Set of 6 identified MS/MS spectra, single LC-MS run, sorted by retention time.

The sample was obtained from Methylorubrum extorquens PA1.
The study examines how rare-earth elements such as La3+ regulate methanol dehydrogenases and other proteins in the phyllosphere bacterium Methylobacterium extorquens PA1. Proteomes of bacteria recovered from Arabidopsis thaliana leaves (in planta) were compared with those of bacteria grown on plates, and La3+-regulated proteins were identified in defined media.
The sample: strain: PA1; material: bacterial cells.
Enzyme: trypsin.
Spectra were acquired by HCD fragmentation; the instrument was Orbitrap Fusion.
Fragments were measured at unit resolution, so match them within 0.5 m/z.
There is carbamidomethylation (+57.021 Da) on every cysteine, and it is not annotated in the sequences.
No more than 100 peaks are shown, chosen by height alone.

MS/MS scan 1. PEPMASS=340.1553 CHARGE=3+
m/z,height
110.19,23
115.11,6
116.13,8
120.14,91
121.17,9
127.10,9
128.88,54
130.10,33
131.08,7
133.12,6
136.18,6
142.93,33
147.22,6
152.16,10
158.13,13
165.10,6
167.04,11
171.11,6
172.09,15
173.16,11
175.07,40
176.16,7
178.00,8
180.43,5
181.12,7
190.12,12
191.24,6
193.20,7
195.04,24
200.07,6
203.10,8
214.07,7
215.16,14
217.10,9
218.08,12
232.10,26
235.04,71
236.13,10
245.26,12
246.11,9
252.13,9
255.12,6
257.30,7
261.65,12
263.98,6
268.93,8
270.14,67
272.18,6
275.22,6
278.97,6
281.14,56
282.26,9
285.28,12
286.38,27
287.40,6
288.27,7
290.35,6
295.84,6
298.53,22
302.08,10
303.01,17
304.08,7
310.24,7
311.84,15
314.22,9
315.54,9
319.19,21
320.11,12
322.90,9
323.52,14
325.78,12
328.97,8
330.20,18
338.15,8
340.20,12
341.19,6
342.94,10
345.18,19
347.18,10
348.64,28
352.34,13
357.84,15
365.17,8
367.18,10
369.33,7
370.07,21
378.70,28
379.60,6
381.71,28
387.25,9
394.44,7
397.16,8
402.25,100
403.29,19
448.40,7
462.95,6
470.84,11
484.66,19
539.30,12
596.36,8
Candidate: DFCGHGLGR (very strong)
Cleavages seen: 7 of 8 | Protein: Methionine aminopeptidase (map, A0A1S1P462)
Peak annotations: 120.14 is immonium F, 175.07 is y1, 232.10 is y2, 235.04 is a2, 270.14 is y5++, 345.18 is y3, 378.70 is y7++, 402.25 is y4, 403.29 is y4 isotope, 539.30 is y5, 596.36 is y6

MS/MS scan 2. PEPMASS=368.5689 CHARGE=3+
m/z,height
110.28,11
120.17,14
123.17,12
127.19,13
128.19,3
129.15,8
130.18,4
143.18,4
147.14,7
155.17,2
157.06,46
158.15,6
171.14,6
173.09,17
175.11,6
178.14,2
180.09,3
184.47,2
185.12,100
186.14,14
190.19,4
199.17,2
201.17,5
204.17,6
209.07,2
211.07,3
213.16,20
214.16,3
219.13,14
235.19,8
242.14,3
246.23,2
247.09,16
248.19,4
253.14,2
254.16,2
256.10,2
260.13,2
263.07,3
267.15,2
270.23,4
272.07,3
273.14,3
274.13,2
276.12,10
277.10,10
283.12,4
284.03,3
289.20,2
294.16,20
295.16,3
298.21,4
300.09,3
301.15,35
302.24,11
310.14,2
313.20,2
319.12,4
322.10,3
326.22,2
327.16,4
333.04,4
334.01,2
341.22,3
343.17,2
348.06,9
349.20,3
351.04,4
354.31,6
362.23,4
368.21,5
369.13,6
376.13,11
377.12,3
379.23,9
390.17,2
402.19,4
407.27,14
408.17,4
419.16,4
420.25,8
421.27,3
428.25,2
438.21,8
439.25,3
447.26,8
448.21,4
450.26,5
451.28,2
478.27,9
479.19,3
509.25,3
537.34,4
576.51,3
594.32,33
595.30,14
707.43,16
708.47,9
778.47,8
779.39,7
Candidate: LVLAIGVHPGK (very strong)
Cleavages seen: 9 of 10 | Protein: Phosphopantetheine adenylyltransferase (coaD, A0A1S1P3D3)
Peak annotations: 110.28 is immonium H, 147.14 is y1, 185.12 is a2, 204.17 is y2, 213.16 is b2, 301.15 is y3, 326.22 is b3, 379.23 is b4-H2O, 420.25 is y4-H2O, 438.21 is y4, 439.25 is y4 isotope, 537.34 is y5, 594.32 is y6, 595.30 is y6 isotope, 707.43 is y7, 708.47 is y7 isotope, 778.47 is y8

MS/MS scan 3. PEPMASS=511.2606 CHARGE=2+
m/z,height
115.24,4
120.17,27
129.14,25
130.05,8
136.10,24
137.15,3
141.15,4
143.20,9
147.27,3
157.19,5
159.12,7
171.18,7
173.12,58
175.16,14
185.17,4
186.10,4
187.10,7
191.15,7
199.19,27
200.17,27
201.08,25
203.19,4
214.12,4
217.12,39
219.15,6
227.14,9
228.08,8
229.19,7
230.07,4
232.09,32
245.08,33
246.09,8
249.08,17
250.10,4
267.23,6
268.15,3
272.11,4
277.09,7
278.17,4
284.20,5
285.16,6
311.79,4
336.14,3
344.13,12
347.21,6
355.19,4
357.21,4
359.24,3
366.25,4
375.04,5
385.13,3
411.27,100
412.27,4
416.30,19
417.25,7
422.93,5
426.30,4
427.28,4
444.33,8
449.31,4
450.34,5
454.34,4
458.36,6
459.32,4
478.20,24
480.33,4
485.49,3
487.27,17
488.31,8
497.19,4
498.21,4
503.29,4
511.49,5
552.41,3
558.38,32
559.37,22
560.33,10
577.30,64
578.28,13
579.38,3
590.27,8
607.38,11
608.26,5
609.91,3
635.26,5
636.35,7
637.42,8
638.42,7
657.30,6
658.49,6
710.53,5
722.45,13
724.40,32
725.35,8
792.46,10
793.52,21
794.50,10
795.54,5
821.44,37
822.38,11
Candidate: TVPFVMDGR (very strong)
Cleavages seen: 7 of 8 | Protein: tRNA pseudouridine synthase B (truB, A0A2N9AQS3)
Peak annotations: 120.17 is immonium F, 173.12 is a2, 175.16 is y1, 214.12 is y2-H2O, 232.09 is y2, 347.21 is y3, 411.27 is y7++, 478.20 is y4, 577.30 is y5, 578.28 is y5 isotope, 724.40 is y6, 725.35 is y6 isotope, 821.44 is y7, 822.38 is y7 isotope

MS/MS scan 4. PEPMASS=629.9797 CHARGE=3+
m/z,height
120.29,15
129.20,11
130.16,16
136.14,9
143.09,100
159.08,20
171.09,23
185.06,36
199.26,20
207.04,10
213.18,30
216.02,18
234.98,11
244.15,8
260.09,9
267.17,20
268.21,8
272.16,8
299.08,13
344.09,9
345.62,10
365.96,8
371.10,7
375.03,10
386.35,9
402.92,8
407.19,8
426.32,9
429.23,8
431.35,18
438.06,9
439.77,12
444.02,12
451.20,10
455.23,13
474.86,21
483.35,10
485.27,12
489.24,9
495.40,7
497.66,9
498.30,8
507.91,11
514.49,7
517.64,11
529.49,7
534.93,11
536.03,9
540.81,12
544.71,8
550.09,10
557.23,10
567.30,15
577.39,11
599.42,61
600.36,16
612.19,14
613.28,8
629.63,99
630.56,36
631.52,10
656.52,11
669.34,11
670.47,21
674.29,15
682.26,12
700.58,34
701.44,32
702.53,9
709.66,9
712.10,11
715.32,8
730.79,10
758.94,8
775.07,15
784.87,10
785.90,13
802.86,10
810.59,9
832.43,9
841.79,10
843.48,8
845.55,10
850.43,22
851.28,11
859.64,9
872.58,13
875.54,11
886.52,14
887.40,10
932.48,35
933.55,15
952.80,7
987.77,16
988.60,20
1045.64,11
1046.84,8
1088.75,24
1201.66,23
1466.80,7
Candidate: AVNTDGELTTWTPAHFK (very strong)
Cleavages seen: 10 of 16
Peak annotations: 120.29 is immonium F, 129.20 is y1-H2O, 130.16 is y1-NH3, 143.09 is a2, 159.08 is immonium W, 171.09 is b2, 267.17 is b3-H2O, 386.35 is b4, 431.35 is y3, 444.02 is y7++, 483.35 is b5-H2O, 529.49 is y14-H2O+++, 544.71 is y9++, 599.42 is y5, 600.36 is y5 isotope, 669.34 is b7-H2O, 700.58 is y6, 802.86 is y14++, 859.64 is y15++, 886.52 is y7, 887.40 is y7 isotope, 987.77 is y8, 1088.75 is y9, 1201.66 is y10

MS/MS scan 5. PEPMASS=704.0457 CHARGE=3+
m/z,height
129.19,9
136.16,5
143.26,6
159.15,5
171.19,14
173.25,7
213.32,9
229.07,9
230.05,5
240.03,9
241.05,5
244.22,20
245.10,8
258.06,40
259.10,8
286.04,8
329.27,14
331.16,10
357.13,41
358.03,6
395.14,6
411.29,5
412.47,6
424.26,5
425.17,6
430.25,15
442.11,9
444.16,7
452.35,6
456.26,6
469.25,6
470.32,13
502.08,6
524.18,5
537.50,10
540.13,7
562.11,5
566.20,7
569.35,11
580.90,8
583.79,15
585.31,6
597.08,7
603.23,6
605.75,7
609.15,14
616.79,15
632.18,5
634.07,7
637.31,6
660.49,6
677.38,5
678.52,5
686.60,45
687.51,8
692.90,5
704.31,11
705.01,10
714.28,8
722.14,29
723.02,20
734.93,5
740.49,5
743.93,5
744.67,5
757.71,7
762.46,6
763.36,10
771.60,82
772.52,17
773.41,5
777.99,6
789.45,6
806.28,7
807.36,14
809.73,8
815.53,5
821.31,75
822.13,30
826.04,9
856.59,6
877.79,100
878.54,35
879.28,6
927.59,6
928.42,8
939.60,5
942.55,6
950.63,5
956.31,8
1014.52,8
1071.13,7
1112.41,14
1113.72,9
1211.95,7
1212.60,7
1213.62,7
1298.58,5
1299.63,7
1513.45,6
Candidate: AGEVIVVAPDRVDLMDVSPK (very strong)
Cleavages seen: 10 of 19 | Protein: DNA-directed RNA polymerase subunit beta (rpoB, A9W8N8)
Peak annotations: 129.19 is b2 or y1-H2O, 240.03 is b3-H2O, 244.22 is y2, 258.06 is b3, 329.27 is a4, 331.16 is y3, 357.13 is b4, 358.03 is b4 isotope, 430.25 is y4, 470.32 is b5, 569.35 is b6, 686.60 is y12++, 722.14 is y13++, 771.60 is y14++, 789.45 is y7, 821.31 is y15++, 877.79 is y16++

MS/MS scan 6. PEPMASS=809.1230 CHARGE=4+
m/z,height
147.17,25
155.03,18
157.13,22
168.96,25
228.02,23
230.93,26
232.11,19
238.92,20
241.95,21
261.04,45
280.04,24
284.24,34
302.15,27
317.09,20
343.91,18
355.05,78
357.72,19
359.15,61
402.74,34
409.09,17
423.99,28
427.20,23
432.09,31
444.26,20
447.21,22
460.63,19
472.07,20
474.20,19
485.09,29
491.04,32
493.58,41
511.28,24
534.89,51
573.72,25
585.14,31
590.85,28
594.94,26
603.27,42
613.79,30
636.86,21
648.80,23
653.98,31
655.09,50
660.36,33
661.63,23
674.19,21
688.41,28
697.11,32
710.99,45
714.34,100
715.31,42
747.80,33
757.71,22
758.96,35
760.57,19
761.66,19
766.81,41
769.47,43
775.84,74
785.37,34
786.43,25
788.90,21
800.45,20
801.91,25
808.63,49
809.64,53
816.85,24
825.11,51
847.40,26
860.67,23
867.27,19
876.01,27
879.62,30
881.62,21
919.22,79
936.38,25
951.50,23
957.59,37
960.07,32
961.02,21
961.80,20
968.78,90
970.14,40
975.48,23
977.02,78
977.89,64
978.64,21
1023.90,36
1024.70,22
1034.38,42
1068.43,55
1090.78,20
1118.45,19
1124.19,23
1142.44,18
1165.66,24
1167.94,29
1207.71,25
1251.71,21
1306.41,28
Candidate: LQAACGIAPADVMVSTVENTDEDWSFGHGR (very strong)
Cleavages seen: 12 of 29 | Protein: 4-oxalocrotonate tautomerase (KEC54_12200, A0A2N9ASV9)
Peak annotations: 157.13 is y1-H2O or b3++, 241.95 is b2, 409.09 is y4-NH3, 423.99 is y7++, 603.27 is y10++, 653.98 is y11++, 660.36 is y6, 710.99 is y12++, 714.34 is b7, 715.31 is b7 isotope, 785.37 is b8, 919.22 is y16++, 936.38 is b10-NH3, 968.78 is y17++, 1034.38 is y18++, 1068.43 is b11, 1306.41 is y11